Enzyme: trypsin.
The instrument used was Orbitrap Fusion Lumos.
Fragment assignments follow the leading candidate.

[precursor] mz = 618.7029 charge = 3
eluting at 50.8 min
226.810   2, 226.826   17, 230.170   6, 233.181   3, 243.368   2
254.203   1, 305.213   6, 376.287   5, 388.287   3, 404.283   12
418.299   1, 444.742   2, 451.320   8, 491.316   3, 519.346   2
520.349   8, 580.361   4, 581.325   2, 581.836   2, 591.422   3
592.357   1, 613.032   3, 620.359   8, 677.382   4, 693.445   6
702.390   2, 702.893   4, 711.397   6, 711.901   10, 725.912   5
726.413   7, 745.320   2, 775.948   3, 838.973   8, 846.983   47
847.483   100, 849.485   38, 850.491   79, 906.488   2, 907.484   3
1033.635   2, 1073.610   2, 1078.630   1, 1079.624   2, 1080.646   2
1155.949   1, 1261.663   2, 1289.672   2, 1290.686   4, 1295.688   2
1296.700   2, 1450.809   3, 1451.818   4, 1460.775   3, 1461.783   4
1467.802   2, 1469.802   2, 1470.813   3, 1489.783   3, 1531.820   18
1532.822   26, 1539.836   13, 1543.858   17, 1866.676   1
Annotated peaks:
451.320 y1
580.361 y2
693.445 y3
1450.809 y10
725.912 y10 2+
404.283 b1
491.316 b2
620.359 b3
677.382 b4
906.488 b6
581.325 b8 2+
702.390 b10 2+
376.287 a1
592.357 a3
613.032 prec-NH3 3+
305.213 tag ion
702.893 b10 2+ 13C
726.413 y10 2+ 13C
907.484 b6 13C
1451.818 y10 13C
Leading candidate: (+304.21)-VSEGQTVRLEK(+304.21), 90%
Monoisotopic mass: 1853.0868 Da | Error: +0.1 ppm | Explained intensity: 17% | Residues the ladder does not order: Q5-T6, V7-R8